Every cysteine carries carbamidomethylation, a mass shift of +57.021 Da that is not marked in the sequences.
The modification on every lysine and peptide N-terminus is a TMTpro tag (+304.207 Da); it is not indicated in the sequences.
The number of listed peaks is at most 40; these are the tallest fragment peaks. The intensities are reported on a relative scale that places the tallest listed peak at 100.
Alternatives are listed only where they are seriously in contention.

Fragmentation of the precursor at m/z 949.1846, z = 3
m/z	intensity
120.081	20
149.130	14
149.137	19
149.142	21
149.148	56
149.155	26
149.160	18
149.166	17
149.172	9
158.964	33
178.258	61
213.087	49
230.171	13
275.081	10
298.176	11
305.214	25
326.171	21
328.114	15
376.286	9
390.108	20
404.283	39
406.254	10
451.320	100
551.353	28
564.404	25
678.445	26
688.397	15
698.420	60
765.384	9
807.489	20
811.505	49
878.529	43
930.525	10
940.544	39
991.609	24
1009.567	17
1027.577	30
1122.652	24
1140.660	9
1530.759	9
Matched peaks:
120.081: imm. F
213.087: int DP
275.081: int CN
305.214: tag ion
326.171: int PDI
328.114: int DPD
376.286: a1
390.108: int CND
404.283: b1
451.320: y1
551.353: b2
564.404: y2
678.445: y3
698.420: b3
807.489: y4
811.505: b4
878.529: y5
940.544: b5
991.609: y6
1009.567: b6-H2O
1027.577: b6
1122.652: b7-H2O
1140.660: b7
Match: VFFIESICNDPDIIAENIK (prob. 99%)
Mods: only the fixed ones
Mass error: +3.2 ppm
Share of listed intensity explained: 67%
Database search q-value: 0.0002
Protein: 6-phosphofructo-2-kinase/fructose-2,6-bisphosphatase 1 (Pfkfb1, P70266)
Residues: 154-172
Organism: Mus musculus
Measured neutral mass: 2844.532 Da
Residues the ladder does not order: C8-I13

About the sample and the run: Sample organism: Mus musculus. The sample: material: heart. The digest was prepared with trypsin. Spectra were acquired by HCD fragmentation; the instrument was Orbitrap Fusion Lumos.